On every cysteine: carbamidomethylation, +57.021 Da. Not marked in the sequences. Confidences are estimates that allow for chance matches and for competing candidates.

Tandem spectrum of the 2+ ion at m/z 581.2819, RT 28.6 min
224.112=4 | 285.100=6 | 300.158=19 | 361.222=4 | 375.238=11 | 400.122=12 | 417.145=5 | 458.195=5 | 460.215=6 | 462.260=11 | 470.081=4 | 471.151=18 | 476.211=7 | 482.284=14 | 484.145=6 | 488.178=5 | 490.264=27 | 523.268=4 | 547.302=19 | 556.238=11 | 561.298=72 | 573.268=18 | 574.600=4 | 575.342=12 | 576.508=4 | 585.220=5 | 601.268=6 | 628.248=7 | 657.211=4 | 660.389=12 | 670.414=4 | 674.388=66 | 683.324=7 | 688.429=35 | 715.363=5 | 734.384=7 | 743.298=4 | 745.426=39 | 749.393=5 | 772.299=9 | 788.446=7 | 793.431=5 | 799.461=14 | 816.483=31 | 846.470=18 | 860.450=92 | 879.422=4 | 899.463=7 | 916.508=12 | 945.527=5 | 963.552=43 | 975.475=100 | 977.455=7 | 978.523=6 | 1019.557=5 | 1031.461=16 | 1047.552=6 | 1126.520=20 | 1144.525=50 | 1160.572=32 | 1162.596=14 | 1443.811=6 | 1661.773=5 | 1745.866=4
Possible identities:
  WDDALADISR	99%
Modified residues: none
Elemental formula: C50H76N14O18
Calculated mass: 1160.5462 Da
Precursor mass error: +2.6 ppm
Precursor neutral mass: 1160.549 Da
Matched peaks: int(DAL) (300.158), y(3) (375.238), b(3) (417.145), b(4) (488.178), y(4) (490.264), y(5) (561.298), a(5) (573.268), b(5) (601.268), y(6) (674.388), y(7) (745.426), y(8) (860.450), y(9) (975.475)

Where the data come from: The sample derives from Phytophthora nicotianae. Experimental condition: material: zoospore cell body membrane fraction; time: zoospore stage; medium: V8 liquid medium, then 2% water agar for 7 days, zoospores released in water; extract: membrane-enriched (Mem-PER), SDS-PAGE gel band in-gel tryptic digest. Cleaved with trypsin. Measured on timsTOF Pro.